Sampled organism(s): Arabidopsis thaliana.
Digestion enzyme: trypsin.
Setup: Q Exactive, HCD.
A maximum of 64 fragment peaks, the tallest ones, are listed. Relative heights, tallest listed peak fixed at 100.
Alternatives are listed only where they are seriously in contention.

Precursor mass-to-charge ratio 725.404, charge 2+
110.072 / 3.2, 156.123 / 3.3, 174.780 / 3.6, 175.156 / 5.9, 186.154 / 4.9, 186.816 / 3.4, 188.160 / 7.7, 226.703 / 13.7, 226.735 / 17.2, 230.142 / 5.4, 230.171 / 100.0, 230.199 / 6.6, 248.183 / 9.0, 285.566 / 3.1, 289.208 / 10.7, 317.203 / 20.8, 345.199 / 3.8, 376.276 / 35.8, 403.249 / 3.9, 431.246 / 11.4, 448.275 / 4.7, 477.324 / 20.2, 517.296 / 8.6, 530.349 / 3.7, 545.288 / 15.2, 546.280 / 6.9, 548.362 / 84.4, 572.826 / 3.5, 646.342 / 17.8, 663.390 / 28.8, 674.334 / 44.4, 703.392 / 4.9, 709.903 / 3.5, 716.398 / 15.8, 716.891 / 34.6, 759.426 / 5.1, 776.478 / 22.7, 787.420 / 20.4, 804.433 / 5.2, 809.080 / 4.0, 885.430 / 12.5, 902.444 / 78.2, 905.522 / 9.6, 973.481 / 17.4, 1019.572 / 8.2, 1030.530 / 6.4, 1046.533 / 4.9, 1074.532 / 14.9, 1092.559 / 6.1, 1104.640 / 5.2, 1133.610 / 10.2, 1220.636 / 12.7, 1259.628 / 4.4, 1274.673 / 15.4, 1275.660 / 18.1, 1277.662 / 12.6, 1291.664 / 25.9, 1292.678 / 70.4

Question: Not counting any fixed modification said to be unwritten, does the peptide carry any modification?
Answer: Yes, a TMT 6/10/11-plex tag on the N-terminus and a TMT 6/10/11-plex tag on K9.

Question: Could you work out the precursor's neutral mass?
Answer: Computed: 1448.793 Da. Method: (m/z − 1.00728) × 2.

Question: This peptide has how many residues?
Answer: Its length is 9 residues.

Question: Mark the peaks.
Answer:
- y1, 376.276
- y2, 477.324
- y3, 548.362
- y4, 663.390
- y5, 776.478
- y6, 905.522
- y7, 1019.572
- y8, 1133.610
- b1, 317.203
- b2, 431.246
- b3, 545.288
- b4, 674.334
- b5, 787.420
- b6, 902.444
- b7, 973.481
- b8, 1074.532
- y3-H2O, 530.349
- b6-NH3, 885.430
- a1, 289.208
- a2, 403.249
- a3, 517.296
- a4, 646.342
- a5, 759.426
- a8, 1046.533
- precursor-H2O²⁺, 716.398
- precursor-NH3²⁺, 716.891
- tag ion, 230.171

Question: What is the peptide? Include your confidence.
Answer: (+229.16)-SNNELDATK(+229.16)
Certainty: 0.90

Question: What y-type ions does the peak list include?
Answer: y1, y2, y3, y4, y5, y6, y7 and y8.